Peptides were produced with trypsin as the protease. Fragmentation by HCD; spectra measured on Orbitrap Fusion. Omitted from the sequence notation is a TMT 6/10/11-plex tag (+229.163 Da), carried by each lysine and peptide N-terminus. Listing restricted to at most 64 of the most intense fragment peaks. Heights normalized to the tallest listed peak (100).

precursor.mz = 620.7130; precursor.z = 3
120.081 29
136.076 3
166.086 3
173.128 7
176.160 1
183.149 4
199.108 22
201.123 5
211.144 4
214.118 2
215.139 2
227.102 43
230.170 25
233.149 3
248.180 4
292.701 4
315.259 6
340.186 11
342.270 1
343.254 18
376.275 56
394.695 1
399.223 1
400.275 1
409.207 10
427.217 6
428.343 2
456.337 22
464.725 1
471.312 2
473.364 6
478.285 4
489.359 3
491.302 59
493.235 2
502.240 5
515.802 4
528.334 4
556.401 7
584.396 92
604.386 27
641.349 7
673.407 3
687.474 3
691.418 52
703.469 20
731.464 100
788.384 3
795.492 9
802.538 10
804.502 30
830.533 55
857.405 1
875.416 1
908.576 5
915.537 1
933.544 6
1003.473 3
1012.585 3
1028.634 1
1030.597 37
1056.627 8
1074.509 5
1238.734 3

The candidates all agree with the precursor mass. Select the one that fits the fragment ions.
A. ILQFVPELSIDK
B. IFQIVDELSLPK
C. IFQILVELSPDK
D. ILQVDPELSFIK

Choice A (ILQFVPELSIDK).

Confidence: almost certain, 99%
Annotated peaks: 376.275 [y1+]; 491.302 [y2+]; 604.386 [y3+]; 691.418 [y4+]; 804.502 [y5+]; 933.544 [y6+]; 1030.597 [y7+]; 515.802 [y7++]; 343.254 [b1+]; 456.337 [b2+]; 584.396 [b3+]; 731.464 [b4+]; 830.533 [b5+]; 1056.627 [b7+]; 673.407 [y4-H2O+]; 915.537 [y6-H2O+]; 1012.585 [y7-H2O+]; 1238.734 [b9-H2O+]; 315.259 [a1+]; 428.343 [a2+]; 556.401 [a3+]; 703.469 [a4+]; 802.538 [a5+]; 1028.634 [a7+]; 173.128 [int(LS-CO)]; 199.108 [int(PE-CO)]; 201.123 [int(LS)]; 227.102 [int(PE)]; 340.186 [int(PEL)]; 427.217 [int(PELS)]; 120.081 [immonium F]; 230.170 [tag ion]